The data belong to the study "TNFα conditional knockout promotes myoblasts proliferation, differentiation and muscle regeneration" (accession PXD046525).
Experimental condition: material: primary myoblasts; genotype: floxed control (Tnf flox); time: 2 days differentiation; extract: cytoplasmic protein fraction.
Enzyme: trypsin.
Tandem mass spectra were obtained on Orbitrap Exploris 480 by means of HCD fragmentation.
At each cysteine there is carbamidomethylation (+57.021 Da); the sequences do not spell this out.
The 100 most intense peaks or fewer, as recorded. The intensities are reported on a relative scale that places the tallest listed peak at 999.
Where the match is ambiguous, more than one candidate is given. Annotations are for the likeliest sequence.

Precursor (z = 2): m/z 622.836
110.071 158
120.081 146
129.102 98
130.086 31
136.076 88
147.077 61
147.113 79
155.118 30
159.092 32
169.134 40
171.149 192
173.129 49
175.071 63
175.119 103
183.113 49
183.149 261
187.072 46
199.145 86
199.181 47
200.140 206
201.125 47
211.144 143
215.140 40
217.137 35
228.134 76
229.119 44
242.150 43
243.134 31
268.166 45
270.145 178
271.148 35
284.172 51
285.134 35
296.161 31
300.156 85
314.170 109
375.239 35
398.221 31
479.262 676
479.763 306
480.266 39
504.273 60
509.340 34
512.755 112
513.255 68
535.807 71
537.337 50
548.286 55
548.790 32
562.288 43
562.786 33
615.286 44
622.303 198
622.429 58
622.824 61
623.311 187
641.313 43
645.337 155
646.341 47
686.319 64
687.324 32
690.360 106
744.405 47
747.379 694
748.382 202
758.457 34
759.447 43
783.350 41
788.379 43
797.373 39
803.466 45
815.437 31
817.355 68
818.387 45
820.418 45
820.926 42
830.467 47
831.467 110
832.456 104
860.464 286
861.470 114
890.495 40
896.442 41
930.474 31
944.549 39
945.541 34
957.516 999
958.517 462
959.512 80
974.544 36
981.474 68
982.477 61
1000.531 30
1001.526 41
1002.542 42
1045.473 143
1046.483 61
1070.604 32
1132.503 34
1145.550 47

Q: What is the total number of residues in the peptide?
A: 11 residues.

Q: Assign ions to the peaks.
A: {"175.119": "y1+", "375.239": "y3+", "504.273": "y4+", "690.360": "y5+", "747.379": "y6+", "860.464": "y7+", "957.516": "y8+", "479.262": "y8++", "1070.604": "y9+", "535.807": "y9++", "175.071": "b2+", "270.145": "b3-H2O+", "147.077": "a2+", "173.129": "SL-CO internal", "183.113": "SL-H2O internal", "183.149": "LP-CO internal", "201.125": "SL internal", "211.144": "LP internal", "268.166": "PLG internal", "159.092": "imm(W)", "271.148": "b3-H2O+ isotope", "479.763": "y8++ isotope", "480.266": "y8++ 2nd isotope", "748.382": "y6+ isotope", "861.470": "y7+ isotope", "958.517": "y8+ isotope", "959.512": "y8+ 2nd isotope"}

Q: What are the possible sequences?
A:
* SSLPLGWETVR (prob. 99%)

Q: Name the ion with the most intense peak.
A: m/z 957.516 represents y8+, namely the last 8 residues (PLGWETVR), charge 1+.

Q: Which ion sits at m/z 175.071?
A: What appears at m/z 175.071 is b2+, namely the first 2 residues (SS), charge 1+.

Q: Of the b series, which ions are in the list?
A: b2.